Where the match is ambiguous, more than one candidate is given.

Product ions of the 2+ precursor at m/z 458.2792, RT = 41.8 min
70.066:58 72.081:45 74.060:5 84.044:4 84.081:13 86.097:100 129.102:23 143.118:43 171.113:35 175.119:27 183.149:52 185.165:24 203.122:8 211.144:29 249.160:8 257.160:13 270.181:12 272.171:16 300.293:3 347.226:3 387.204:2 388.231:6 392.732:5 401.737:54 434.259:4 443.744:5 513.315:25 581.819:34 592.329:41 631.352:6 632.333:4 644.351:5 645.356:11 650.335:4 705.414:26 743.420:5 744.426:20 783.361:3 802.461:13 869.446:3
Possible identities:
- LPLSASSLK (prob. 99%)
Modified residues: none
Elemental formula: C41H74N10O13
Monoisotopic mass: 914.5437 Da
Mass error: +0.2 ppm
Share of listed intensity explained: 53%
Backbone bonds with an ion: 5 of 8
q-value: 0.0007
Order not fixed by the main ion series: S4-A5, S7-K9
Identified fragments:
m/z 70.066: immonium P
m/z 84.081: immonium K-NH3
m/z 86.097: immonium L/I
m/z 129.102: y(1)-H2O
m/z 183.149: a(2)
m/z 211.144: b(2)
m/z 347.226: y(3)
m/z 392.732: y(8)-H2O^2+
m/z 401.737: y(8)^2+
m/z 434.259: y(4)
m/z 592.329: y(6)
m/z 705.414: y(7)
m/z 802.461: y(8)

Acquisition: Sampled organism(s): Mus musculus. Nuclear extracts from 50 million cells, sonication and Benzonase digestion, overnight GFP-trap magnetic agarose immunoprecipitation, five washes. Experimental condition: material: nuclear extract; extract: GFP-trap immunoprecipitate. Cleavage enzyme: trypsin. Instrument = Q Exactive HF-X; fragmentation = HCD.